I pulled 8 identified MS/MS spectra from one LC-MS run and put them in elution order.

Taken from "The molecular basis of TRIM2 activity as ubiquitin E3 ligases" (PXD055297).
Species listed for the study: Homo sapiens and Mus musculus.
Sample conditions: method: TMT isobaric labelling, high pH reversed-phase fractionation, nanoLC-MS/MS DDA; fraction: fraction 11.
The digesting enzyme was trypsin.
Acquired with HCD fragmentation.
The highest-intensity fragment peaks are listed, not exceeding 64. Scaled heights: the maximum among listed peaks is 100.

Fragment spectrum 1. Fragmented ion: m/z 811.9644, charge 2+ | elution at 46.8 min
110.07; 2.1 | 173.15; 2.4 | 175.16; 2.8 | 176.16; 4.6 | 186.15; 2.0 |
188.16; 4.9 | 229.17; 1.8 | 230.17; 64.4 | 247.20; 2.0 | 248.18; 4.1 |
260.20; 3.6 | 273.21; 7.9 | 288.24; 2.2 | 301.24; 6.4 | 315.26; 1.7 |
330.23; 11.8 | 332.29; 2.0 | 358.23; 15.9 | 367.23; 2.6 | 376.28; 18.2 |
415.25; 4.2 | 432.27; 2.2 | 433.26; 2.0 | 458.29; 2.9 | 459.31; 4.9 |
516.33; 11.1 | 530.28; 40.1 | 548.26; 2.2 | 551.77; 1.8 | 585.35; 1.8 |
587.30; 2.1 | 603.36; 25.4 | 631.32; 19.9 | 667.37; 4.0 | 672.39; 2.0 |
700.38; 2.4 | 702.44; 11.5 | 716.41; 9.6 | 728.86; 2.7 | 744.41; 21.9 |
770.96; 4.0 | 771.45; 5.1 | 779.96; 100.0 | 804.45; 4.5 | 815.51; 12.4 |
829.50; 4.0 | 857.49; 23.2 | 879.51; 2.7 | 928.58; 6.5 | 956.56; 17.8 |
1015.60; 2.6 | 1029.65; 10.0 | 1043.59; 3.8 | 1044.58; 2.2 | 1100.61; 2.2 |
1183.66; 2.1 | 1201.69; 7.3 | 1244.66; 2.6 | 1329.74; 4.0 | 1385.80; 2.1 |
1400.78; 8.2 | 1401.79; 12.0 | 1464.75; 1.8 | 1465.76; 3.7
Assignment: [TMT6plex]-QGDTILVSGM[Oxidation]K[TMT6plex], probability 0.99
Monoisotopic mass: 1621.9115 Da | Precursor mass error: +1.7 ppm | Bond coverage: 10 of 10 | Precursor neutral mass: 1621.914 Da
Fragment ions:
m/z 779.96: p-CH4SO++
m/z 230.17: intact tag
m/z 530.28: b3+
m/z 603.36: y4-CH4SO+
m/z 857.49: b6+
m/z 744.41: b5+
m/z 631.32: b4+
m/z 376.28: y1+
m/z 956.56: b7+
m/z 358.23: b1+
m/z 815.51: y6-CH4SO+
m/z 330.23: a1+
m/z 702.44: y5-CH4SO+
m/z 516.33: y3-CH4SO+
m/z 1029.65: y8-CH4SO+
m/z 716.41: a5+
m/z 459.31: y2-CH4SO+
m/z 415.25: b2+
m/z 667.37: y4+
m/z 829.50: a6+
m/z 1043.59: b8+
m/z 879.51: y6+
m/z 1015.60: a8+
m/z 1100.61: b9+

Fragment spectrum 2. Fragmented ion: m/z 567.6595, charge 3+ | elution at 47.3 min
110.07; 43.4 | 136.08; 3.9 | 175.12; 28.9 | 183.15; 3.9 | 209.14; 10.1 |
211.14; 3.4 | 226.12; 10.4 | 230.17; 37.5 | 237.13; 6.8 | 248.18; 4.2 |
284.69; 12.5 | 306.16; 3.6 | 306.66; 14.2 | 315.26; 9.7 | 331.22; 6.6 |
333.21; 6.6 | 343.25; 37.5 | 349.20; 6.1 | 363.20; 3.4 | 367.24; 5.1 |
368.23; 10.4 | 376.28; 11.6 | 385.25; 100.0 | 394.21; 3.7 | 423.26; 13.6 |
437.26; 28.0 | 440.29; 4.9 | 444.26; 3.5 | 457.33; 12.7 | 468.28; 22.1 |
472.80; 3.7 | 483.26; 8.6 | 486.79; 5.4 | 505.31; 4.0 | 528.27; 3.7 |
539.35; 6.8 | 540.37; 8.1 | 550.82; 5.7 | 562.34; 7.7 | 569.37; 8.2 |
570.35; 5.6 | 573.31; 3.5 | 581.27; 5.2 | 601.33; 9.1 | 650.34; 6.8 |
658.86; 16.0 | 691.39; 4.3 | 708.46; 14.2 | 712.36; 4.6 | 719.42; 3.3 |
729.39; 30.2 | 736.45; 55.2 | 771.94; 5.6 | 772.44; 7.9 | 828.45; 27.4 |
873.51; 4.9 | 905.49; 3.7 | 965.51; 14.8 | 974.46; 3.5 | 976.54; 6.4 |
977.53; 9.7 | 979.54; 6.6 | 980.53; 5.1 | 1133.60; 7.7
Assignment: [TMT6plex]-LPQPAHVQTDPLR, probability 0.99
Monoisotopic mass: 1699.9572 Da | Precursor mass error: -0.3 ppm | Bond coverage: 8 of 12 | Taxon: Mus musculus | Precursor neutral mass: 1699.957 Da
Fragment ions:
m/z 385.25: y3+
m/z 736.45: b5+
m/z 110.07: immonium H
m/z 230.17: intact tag
m/z 343.25: b1+
m/z 729.39: y6+
m/z 175.12: y1+
m/z 437.26: b6++
m/z 828.45: y7+
m/z 658.86: b10++
m/z 965.51: y8+
m/z 708.46: a5+
m/z 368.23: y3-NH3+
m/z 226.12: PQ internal
m/z 209.14: HV-CO internal
m/z 315.26: a1+
m/z 601.33: y5+
m/z 483.26: y8++
m/z 540.37: a3+
m/z 1133.60: y10+
m/z 650.34: b10-NH3++
m/z 237.13: HV internal
m/z 550.82: b8++
m/z 486.79: b7++
m/z 873.51: b6+
m/z 712.36: y6-NH3+
m/z 183.15: PL-CO internal
m/z 394.21: PQPA internal
m/z 306.16: PAH internal
m/z 211.14: PL internal
m/z 719.42: b5-NH3+

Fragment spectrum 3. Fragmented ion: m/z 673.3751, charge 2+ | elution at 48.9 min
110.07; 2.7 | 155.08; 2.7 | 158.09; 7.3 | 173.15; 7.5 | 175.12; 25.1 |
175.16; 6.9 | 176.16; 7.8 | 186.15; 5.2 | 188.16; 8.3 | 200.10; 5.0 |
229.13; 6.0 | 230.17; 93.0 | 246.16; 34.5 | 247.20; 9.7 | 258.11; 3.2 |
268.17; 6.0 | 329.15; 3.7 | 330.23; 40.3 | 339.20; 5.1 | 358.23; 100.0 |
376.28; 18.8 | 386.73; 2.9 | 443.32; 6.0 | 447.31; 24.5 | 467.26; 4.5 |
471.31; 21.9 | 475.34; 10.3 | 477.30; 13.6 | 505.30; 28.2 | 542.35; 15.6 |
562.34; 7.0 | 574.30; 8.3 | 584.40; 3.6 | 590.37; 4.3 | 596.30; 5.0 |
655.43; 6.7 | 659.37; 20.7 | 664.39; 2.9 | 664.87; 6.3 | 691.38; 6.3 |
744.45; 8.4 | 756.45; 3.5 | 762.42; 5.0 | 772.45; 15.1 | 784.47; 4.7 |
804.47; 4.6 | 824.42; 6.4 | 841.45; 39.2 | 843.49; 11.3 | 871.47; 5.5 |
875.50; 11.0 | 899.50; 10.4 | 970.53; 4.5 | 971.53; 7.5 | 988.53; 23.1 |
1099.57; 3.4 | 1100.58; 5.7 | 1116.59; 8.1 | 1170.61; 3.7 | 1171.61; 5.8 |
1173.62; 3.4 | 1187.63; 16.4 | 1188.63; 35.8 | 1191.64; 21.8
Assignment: [TMT6plex]-QFPGLAQEAR, probability 0.99
Monoisotopic mass: 1344.7353 Da | Precursor mass error: +0.3 ppm | Bond coverage: 7 of 9 | Taxon: Mus musculus | Precursor neutral mass: 1344.736 Da
Fragment ions:
m/z 358.23: b1+
m/z 230.17: intact tag
m/z 330.23: a1+
m/z 841.45: y8+
m/z 246.16: y2+
m/z 505.30: b2+
m/z 175.12: y1+
m/z 988.53: y9+
m/z 659.37: b4+
m/z 772.45: b5+
m/z 477.30: a2+
m/z 843.49: b6+
m/z 574.30: y5+
m/z 158.09: y1-NH3+
m/z 824.42: y8-NH3+
m/z 229.13: y2-NH3+
m/z 268.17: PGL internal
m/z 1171.61: b9+
m/z 1100.58: b8+
m/z 339.20: PGLA internal
m/z 596.30: PGLAQE internal
m/z 200.10: AQ internal
m/z 467.26: PGLAQ internal
m/z 329.15: AQE internal
m/z 258.11: QE internal
m/z 155.08: PG internal
Probably mixed in: [TMT6plex]-QLALEDAK[TMT6plex] (2+, m/z 673.41): y1+ 376.28, y2+ 447.31, b2+ 471.31, b3+ 542.35, y3+ 562.34, b4+ 655.43, y4+ 691.38, b5+ 784.47, y5+ 804.47, y6+ 875.50, b6+ 899.50

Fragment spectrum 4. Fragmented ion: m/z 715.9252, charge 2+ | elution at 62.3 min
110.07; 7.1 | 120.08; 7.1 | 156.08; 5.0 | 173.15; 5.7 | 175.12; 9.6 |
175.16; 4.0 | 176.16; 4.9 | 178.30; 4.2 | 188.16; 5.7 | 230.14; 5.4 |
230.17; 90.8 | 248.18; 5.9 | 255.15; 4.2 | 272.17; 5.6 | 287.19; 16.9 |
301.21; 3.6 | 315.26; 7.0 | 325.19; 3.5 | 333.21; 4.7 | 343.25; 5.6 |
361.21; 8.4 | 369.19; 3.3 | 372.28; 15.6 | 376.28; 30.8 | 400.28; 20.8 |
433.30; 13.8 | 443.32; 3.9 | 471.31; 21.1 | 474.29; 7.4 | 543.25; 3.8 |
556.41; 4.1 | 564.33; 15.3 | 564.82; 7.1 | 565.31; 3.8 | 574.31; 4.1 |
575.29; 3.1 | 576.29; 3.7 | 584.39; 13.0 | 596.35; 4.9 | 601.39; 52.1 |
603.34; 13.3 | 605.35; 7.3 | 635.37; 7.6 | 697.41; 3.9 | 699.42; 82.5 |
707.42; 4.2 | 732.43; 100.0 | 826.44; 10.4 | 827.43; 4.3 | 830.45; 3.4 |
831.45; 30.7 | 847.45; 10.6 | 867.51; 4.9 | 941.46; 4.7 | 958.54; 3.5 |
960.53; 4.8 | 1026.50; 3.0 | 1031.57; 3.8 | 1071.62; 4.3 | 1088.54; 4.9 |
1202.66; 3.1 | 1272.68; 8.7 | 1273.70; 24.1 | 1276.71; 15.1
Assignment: [TMT6plex]-GIALDPAMGK[TMT6plex], probability 0.99
Monoisotopic mass: 1429.8369 Da | Precursor mass error: -0.7 ppm | Bond coverage: 9 of 9 | Precursor neutral mass: 1429.836 Da
Fragment ions:
m/z 732.43: y5+
m/z 230.17: intact tag
m/z 699.42: b5+
m/z 376.28: y1+
m/z 471.31: b3+
m/z 400.28: b2+
m/z 287.19: b1+
m/z 372.28: a2+
m/z 564.33: y3+
m/z 433.30: y2+
m/z 584.39: b4+
m/z 847.45: y6+
m/z 635.37: y4+
m/z 867.51: b7+
m/z 960.53: y7+
m/z 707.42: p-NH3++
m/z 443.32: a3+
m/z 1031.57: y8+

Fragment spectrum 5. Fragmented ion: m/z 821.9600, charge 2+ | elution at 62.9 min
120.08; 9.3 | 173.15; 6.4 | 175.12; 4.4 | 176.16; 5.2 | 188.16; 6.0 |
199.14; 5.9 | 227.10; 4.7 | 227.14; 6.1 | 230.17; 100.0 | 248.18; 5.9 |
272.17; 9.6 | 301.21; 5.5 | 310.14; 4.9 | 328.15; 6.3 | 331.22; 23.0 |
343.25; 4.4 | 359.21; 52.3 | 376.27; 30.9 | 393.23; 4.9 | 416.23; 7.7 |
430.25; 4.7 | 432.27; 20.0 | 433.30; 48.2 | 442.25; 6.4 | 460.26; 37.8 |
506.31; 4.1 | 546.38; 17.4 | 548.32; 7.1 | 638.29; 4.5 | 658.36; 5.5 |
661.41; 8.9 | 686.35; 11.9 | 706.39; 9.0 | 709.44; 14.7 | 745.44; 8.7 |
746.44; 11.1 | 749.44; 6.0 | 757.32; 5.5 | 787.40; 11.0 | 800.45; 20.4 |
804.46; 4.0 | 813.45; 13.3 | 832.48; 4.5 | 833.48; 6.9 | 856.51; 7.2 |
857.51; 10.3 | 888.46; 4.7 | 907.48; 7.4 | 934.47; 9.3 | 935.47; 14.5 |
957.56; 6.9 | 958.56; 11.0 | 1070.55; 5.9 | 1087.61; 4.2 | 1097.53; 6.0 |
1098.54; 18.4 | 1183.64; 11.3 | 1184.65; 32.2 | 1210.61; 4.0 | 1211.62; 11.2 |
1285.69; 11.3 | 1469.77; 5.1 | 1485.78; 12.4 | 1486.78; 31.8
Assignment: [TMT6plex]-ETPETFYIGK[TMT6plex], probability 0.99
Monoisotopic mass: 1641.9020 Da | Precursor mass error: +2.1 ppm | Bond coverage: 8 of 9 | Precursor neutral mass: 1641.905 Da
Fragment ions:
m/z 230.17: intact tag
m/z 359.21: b1+
m/z 433.30: y2+
m/z 460.26: b2+
m/z 376.27: y1+
m/z 331.22: a1+
m/z 432.27: a2+
m/z 546.38: y3+
m/z 709.44: y4+
m/z 686.35: b4+
m/z 787.40: b5+
m/z 934.47: b6+
m/z 120.08: immonium F
m/z 856.51: y5+
m/z 957.56: y6+
m/z 442.25: b2-H2O+
m/z 328.15: TPE internal
m/z 1097.53: b7+
m/z 658.36: a4+
m/z 310.14: TPE-H2O internal
m/z 227.10: PE internal
m/z 1210.61: b8+

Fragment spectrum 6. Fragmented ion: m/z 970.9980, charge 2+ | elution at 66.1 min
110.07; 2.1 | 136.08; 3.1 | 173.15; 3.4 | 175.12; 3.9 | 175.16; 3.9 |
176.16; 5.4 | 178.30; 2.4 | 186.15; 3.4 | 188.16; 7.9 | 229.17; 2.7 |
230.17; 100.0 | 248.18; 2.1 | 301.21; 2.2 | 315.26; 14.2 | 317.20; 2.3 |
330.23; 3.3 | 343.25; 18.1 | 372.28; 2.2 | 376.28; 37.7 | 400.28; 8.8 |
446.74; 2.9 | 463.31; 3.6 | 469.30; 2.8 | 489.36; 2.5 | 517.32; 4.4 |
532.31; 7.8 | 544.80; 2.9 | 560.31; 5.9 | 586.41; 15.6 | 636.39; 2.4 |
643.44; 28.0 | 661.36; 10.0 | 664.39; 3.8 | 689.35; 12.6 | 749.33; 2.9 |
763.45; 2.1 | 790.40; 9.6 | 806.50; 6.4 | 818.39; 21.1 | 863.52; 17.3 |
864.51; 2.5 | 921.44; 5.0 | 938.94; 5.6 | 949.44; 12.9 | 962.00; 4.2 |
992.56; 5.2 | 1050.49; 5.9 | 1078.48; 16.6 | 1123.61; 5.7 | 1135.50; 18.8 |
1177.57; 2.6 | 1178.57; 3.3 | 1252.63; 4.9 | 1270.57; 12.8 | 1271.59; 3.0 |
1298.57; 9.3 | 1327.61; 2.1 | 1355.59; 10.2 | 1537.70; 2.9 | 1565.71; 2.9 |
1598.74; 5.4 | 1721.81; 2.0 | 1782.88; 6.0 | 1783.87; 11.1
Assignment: [TMT6plex]-LGC[Carbamidomethyl]EEMEGYGPLK[TMT6plex], probability 0.99
Monoisotopic mass: 1939.9789 Da | Precursor mass error: +1.3 ppm | Bond coverage: 12 of 12 | Precursor neutral mass: 1939.981 Da
Fragment ions:
m/z 230.17: intact tag
m/z 376.28: y1+
m/z 643.44: y4+
m/z 818.39: b5+
m/z 1135.50: b8+
m/z 343.25: b1+
m/z 863.52: y6+
m/z 1078.48: b7+
m/z 586.41: y3+
m/z 315.26: a1+
m/z 949.44: b6+
m/z 1270.57: a9+
m/z 689.35: b4+
m/z 1355.59: b10+
m/z 661.36: a4+
m/z 790.40: a5+
m/z 1298.57: b9+
m/z 400.28: b2+
m/z 532.31: a3+
m/z 806.50: y5+
m/z 1050.49: a7+
m/z 560.31: b3+
m/z 1123.61: y8+
m/z 1598.74: y12+
m/z 992.56: y7+
m/z 921.44: a6+
m/z 962.00: p-H2O++
m/z 136.08: immonium Y
m/z 1565.71: b12+
m/z 489.36: y2+
m/z 372.28: a2+

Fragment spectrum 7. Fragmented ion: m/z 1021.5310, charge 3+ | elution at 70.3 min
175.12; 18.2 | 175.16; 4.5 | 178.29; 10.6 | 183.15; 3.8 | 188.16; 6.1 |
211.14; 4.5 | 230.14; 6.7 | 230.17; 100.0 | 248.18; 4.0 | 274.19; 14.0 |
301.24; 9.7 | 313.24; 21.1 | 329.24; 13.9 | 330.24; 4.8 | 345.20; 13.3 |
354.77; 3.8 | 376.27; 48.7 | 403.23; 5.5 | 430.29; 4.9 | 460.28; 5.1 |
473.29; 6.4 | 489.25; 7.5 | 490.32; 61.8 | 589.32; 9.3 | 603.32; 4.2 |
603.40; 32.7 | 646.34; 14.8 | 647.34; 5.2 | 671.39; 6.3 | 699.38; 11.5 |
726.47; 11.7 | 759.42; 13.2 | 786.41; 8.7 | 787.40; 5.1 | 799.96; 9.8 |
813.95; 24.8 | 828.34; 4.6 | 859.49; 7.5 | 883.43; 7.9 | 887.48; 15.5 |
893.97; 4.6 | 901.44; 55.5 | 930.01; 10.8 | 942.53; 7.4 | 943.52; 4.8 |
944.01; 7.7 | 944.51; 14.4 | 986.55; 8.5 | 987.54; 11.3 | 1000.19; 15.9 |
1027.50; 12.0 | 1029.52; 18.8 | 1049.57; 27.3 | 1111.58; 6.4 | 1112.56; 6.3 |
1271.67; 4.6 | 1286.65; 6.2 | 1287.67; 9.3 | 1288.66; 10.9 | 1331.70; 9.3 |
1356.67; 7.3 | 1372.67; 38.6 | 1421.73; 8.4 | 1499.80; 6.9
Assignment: [TMT6plex]-DSGPLSDPITGK[TMT6plex]PYM[Oxidation]PLSEAEEVR, probability 0.99
Monoisotopic mass: 3061.5684 Da | Precursor mass error: +0.9 ppm | Bond coverage: 13 of 23 | Precursor neutral mass: 3061.571 Da
Fragment ions:
m/z 230.17: intact tag
m/z 901.44: b7+
m/z 1372.67: y12-CH4SO+
m/z 813.95: b12++
m/z 1029.52: y9+
m/z 175.12: y1+
m/z 1000.19: p-CH4SO+++
m/z 944.51: b14++ isotope
m/z 274.19: y2+
m/z 345.20: b1+
m/z 726.47: PITGK[TMT6plex] internal
m/z 699.38: b5+
m/z 1287.67: y21++
m/z 786.41: b6+
m/z 883.43: b7-H2O+
m/z 944.01: b14++
m/z 489.25: b3+
m/z 1111.58: b9+
m/z 1112.56: y10-CH4SO+
m/z 671.39: a5+
m/z 403.23: y3+
m/z 603.32: y5+

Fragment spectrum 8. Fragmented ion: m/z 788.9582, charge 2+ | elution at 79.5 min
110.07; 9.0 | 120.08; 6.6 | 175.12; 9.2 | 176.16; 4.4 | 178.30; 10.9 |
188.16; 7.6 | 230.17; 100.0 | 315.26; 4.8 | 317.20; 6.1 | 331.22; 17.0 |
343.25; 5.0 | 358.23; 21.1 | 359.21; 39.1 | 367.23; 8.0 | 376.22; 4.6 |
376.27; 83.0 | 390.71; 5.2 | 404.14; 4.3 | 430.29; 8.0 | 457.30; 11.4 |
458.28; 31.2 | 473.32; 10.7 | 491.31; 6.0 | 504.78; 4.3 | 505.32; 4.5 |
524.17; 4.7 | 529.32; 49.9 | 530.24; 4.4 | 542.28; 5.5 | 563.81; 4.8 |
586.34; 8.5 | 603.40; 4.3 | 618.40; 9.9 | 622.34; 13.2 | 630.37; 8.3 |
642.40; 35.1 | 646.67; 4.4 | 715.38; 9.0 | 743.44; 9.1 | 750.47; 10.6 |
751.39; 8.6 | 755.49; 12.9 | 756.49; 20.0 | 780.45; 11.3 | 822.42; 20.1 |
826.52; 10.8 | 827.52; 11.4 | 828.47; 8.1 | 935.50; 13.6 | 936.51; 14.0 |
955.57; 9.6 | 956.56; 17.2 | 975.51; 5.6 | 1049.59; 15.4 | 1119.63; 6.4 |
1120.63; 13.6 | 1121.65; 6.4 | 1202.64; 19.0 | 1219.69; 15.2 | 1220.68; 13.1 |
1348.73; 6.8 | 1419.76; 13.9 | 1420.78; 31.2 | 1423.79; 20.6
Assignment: [TMT6plex]-EVALLAEMDK[TMT6plex], probability 0.99
Monoisotopic mass: 1575.8948 Da | Precursor mass error: +4.5 ppm | Bond coverage: 9 of 9 | Precursor neutral mass: 1575.902 Da
Fragment ions:
m/z 230.17: intact tag
m/z 376.27: y1+
m/z 529.32: b3+
m/z 359.21: b1+
m/z 642.40: b4+
m/z 458.28: b2+
m/z 822.42: y5+
m/z 331.22: a1+
m/z 936.51: y6+ isotope
m/z 935.50: y6+
m/z 622.34: y3+
m/z 755.49: b5+
m/z 827.52: b6+ isotope
m/z 780.45: p-NH3++
m/z 826.52: b6+
m/z 955.57: b7+
m/z 751.39: y4+
m/z 430.29: a2+
m/z 1119.63: y8+
m/z 491.31: y2+